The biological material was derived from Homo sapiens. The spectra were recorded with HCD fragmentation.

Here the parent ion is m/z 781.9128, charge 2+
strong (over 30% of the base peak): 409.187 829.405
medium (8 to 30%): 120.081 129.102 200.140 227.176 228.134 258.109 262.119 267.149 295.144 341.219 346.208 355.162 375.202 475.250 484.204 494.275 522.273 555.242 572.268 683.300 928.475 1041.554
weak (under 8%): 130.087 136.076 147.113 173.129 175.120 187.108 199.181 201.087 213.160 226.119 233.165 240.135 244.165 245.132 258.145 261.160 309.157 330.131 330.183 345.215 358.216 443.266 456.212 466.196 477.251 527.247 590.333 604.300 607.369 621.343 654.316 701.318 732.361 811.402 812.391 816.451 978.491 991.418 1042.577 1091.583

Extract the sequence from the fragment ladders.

The 2+ precursor ion, m/z 781.9128, has neutral mass 1561.811 Da.

The y ladder begins at 19.018 (water plus a proton) and is read from the C-terminus:
y1 147.113: +128.095 = K
y3 346.208: +199.095 = a gap that may be A + Q (this step gives no order)
y4 475.250: +129.042 = E
y5 604.300: +129.050 = E
y? 732.361: +128.061 = a gap that may be Q, or A + G (this step gives no order)
y? 829.405: +97.044 = P
y? 928.475: +99.070 = V
y? 1041.554: +113.079 = L/I
From the end of the y ladder to the whole peptide (MH+): 521.26 = a gap of unknown composition

Here is the b series, read from the N-terminus and starting from a proton (1.007):
b2 295.144: +294.137 = maybe F + F
b3 409.187: +114.043 = N
b4 522.273: +113.086 = L/I

The steps fix (294.137 Da)NLLVP(128.061 Da)EE(199.095 Da)K, where a mass stands for residues that they leave open. Mass does not tell L from I, so L stands for either.

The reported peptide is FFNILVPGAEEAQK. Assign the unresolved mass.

294.137 Da is FF, whose residues add up to 294.137.
128.061 Da is GA, whose residues add up to 128.059.
199.095 Da is AQ, whose residues add up to 199.096.
The whole peptide comes to 1561.814 Da, against 1561.811 measured.

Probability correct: 0.99
Peak assignments:
- y8+, 829.41
- b3+, 409.19
- a2+, 267.15
- b2+, 295.14
- internal-FN, 262.12
- Imm-F, 120.08
- y9+, 928.48
- internal-PGAEE, 484.20
- internal-NI-CO, 200.14
- internal-NIL, 341.22
- internal-PGAEEA, 555.24
- b4+, 522.27
- internal-FNI, 375.20
- internal-IL, 227.18
- internal-NI, 228.13
- internal-PGAE, 355.16
- internal-GAE, 258.11
- y4+, 475.25
- y10+, 1041.55
- y1-H2O+, 129.10
- a4+, 494.28
- y3+, 346.21
- y1+, 147.11
- internal-IL-CO, 199.18
- internal-AE, 201.09
- y8-NH3+, 812.39
- internal-PGA, 226.12
- y5+, 604.30
- y2-NH3+, 258.15
- y8-H2O+, 811.40
- y7+, 732.36
- internal-LV, 213.16
- y1-NH3+, 130.09
- internal-AEE, 330.13